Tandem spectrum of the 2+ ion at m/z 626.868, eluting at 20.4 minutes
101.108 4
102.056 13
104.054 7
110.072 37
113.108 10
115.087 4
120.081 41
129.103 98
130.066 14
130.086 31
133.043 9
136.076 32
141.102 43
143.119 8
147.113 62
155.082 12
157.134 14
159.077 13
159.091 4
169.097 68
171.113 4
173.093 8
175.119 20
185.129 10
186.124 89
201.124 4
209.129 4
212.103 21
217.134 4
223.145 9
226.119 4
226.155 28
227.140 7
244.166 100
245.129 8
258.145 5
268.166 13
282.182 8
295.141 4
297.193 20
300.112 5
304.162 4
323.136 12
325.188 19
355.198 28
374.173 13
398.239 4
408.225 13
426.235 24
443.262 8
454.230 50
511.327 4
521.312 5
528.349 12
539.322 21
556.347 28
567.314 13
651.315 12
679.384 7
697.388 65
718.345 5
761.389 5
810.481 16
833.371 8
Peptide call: TGVK[Carbamidomethyl]LPGGLEPK
ID confidence: 90%
Mods: carbamidomethylation on K4
Formula: C56H97N15O17
Bond coverage: 6 of 11
Protein: Insulin-like growth factor-binding protein 4 (IGFBP4, P22692)
Protein positions: 233-244
Species: Homo sapiens
Order taken from the database: T1-G2, P6-E10
Assigned peaks: 244.166 -> y2; 129.103 -> y1-H2O; 697.388 -> y7; 147.113 -> y1; 454.230 -> internal-PGGLE; 130.086 -> y1-NH3; 556.347 -> b5; 226.155 -> y2-H2O; 355.198 -> y3-H2O; 426.235 -> b4-NH3; 539.322 -> b5-NH3; 212.103 -> internal-PGG; 325.188 -> internal-LPGG; 810.481 -> y8; 102.056 -> Imm-E; 268.166 -> internal-LPG; 159.077 -> b2; 528.349 -> a5; 443.262 -> b4; 679.384 -> y7-H2O; 227.140 -> y2-NH3; 258.145 -> b3; 101.108 -> Imm-K

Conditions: The sample derives from Homo sapiens. Digested with trypsin. Mass spectrometer Q Exactive, fragmentation HCD.